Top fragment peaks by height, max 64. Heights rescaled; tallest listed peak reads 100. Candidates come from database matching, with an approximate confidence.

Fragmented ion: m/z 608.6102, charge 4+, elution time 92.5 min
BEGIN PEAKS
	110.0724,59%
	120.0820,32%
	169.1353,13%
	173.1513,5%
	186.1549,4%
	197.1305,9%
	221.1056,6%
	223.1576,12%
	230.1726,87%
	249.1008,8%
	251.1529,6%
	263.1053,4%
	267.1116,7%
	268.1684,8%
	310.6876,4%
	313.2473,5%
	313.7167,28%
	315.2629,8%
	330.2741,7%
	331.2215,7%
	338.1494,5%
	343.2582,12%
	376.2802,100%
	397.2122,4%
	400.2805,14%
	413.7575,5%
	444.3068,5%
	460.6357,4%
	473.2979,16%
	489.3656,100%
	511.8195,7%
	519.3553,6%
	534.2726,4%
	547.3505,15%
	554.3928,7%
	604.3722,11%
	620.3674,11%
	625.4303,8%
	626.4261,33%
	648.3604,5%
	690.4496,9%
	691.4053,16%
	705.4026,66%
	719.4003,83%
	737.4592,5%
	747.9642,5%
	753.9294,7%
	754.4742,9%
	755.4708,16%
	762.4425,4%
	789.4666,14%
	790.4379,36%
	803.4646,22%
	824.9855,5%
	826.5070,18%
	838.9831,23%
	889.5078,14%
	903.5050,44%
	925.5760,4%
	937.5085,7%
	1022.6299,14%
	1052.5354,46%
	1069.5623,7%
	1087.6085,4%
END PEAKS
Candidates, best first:
#1 (tmt)-LGFGDAFDK(tmt)PVAEHIK(tmt)	0.99
Calculated mass: 2430.3880 Da; Error: +9.7 ppm; Matched intensity: 92%; Backbone bonds with an ion: 15 of 15; Order not shown by the fragments: none
Assigned peaks: 489.3656 -> y_2, 376.2802 -> y_1, 230.1726 -> intact tag, 719.4003 -> b_5, 705.4026 -> b_9^2, 110.0724 -> Imm-H, 1052.5354 -> b_8, 903.5050 -> b_13^2, 790.4379 -> b_6, 626.4261 -> y_3, 120.0820 -> Imm-F, 313.7167 -> y_3^2, 838.9831 -> b_12^2, 803.4646 -> b_11^2, 826.5070 -> y_5, 691.4053 -> a_5, 755.4708 -> y_4, 473.2979 -> internal DK(tmt), 547.3505 -> b_3, 400.2805 -> b_2, 1022.6299 -> y_7, 169.1353 -> internal PV-CO, 223.1576 -> internal HI-CO, 343.2582 -> b_1, 604.3722 -> b_4, 620.3674 -> internal FDK(tmt), 690.4496 -> y_8^2, 197.1305 -> internal PV, 249.1008 -> internal EH-H2O, 315.2629 -> a_1, 625.4303 -> internal K(tmt)PVA, 268.1684 -> internal PVA, 267.1116 -> internal EH, 753.9294 -> b_10^2, 554.3928 -> internal K(tmt)PV, 511.8195 -> y_7^2, 937.5085 -> b_7, 519.3553 -> a_3, 251.1529 -> internal HI, 338.1494 -> internal AEH, 648.3604 -> b_14^3, 413.7575 -> y_5^2, 737.4592 -> y_4-H2O, 747.9642 -> y_9^2, 460.6357 -> y_8^3, 925.5760 -> y_6, 762.4425 -> a_6, 263.1053 -> internal FD, 534.2726 -> internal PVAEH, 397.2122 -> internal PVAE

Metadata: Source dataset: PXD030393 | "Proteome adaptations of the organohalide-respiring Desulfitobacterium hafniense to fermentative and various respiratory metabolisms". The sample was obtained from Desulfitobacterium hafniense DCB-2. Experimental condition: strain: DCB-2; material: cells; extract: OFF-Gel peptide fraction; fraction: 05. The digest was prepared with trypsin. Acquisition: HCD on Orbitrap Fusion Lumos.